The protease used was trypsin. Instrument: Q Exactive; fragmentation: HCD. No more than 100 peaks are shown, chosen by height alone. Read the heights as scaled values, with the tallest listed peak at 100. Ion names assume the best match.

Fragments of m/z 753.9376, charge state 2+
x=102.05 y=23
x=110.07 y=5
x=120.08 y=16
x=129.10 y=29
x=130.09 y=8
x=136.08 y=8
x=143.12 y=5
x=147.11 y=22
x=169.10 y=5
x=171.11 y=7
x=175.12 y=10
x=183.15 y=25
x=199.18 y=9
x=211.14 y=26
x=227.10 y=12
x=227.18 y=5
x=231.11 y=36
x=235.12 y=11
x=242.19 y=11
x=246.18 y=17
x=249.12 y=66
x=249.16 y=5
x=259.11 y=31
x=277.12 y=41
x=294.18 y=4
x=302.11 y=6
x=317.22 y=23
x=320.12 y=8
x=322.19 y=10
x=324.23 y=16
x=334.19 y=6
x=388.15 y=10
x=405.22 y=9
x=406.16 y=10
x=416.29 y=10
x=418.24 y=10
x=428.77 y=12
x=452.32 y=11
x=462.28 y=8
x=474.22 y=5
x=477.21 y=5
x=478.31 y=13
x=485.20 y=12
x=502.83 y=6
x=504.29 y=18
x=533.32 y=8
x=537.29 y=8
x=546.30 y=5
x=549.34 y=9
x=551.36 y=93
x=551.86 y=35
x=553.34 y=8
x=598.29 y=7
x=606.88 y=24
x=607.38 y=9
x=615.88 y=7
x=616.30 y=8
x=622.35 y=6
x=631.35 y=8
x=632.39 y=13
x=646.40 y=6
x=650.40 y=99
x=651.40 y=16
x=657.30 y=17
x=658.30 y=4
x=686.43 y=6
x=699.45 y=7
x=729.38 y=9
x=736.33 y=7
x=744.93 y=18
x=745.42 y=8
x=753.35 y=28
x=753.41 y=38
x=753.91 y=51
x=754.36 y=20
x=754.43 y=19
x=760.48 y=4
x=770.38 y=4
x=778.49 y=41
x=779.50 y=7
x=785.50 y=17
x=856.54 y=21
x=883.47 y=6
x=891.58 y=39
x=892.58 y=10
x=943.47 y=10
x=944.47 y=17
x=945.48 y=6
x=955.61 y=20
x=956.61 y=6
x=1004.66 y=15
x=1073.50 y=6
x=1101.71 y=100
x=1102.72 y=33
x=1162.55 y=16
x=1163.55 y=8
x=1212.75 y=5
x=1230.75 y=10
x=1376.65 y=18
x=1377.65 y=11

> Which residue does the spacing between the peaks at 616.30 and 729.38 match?
The step is 113.08; leucine or isoleucine (L/I) has residue mass 113.08 and matches it.

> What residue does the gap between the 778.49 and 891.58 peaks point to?
The residue mass of leucine or isoleucine (L/I) is 113.08, which matches the gap of 113.09.

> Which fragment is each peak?
147.11 [y1 +K] | 246.18 [y2 +V] | 317.22 [y3 +A] | 416.29 [y4 +V] | 553.34 [y5 +H] | 650.40 [y6 +P] | 778.49 [y7 +K] | 891.58 [y8 +L] | 1004.66 [y9 +L] | 502.83 [y9++] | 1101.71 [y10 +P] | 551.36 [y10++] | 1230.75 [y11 +E] | 615.88 [y11++] | 277.12 [b2 +EF] | 406.16 [b3 +E] | 616.30 [b5 +PL] | 729.38 [b6 +L] | 546.30 [b9++ +KPH] | 631.35 [b11++ +VA] | 129.10 [y1-H2O] | 130.09 [y1-NH3] | 1212.75 [y11-H2O] | 606.88 [y11-H2O++] | 259.11 [b2-H2O] | 388.15 [b3-H2O] | 485.20 [b4-H2O] | 598.29 [b5-H2O] | 537.29 [b9-H2O++] | 622.35 [b11-H2O++] | 102.05 [a1] | 249.12 [a2] | 744.93 [prec-H2O++] | 745.42 [prec-NH3++] | 143.12 [int. VA-CO] | 171.11 [int. VA] | 183.15 [int. PL-CO] | 199.18 [int. LL-CO] | 211.14 [int. PL] | 227.10 [int. EP] | 227.18 [int. LL] | 235.12 [int. PH] | 242.19 [int. LK] | 324.23 [int. PLL] | 334.19 [int. PHV] | 405.22 [int. PHVA] | 452.32 [int. PLLK] | 462.28 [int. KPHV] | 504.29 [int. PHVAV] | 686.43 [int. PLLKPH] | 110.07 [Imm-H] | 120.08 [Imm-F] | 551.86 [y10++ isotope] | 607.38 [y11-H2O++ isotope] | 651.40 [y6 isotope] | 779.50 [y7 isotope] | 892.58 [y8 isotope] | 1102.72 [y10 isotope]

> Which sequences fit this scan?
EFEPLLKPHVAVK
Estimated confidence: 99%
Runners-up: -

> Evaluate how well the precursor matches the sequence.
By calculation the m/z is 753.9376, which means an error of 0.0 ppm.

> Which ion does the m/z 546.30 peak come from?
m/z: 546.30 | Ion: b9++ | Description: the first 9 residues (EFEPLLKPH), charge 2+

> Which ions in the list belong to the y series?
y1, y2, y3, y4, y5, y6, y7, y8, y9, y10 and y11.

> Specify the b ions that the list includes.
b2, b3, b5, b6, b9 and b11.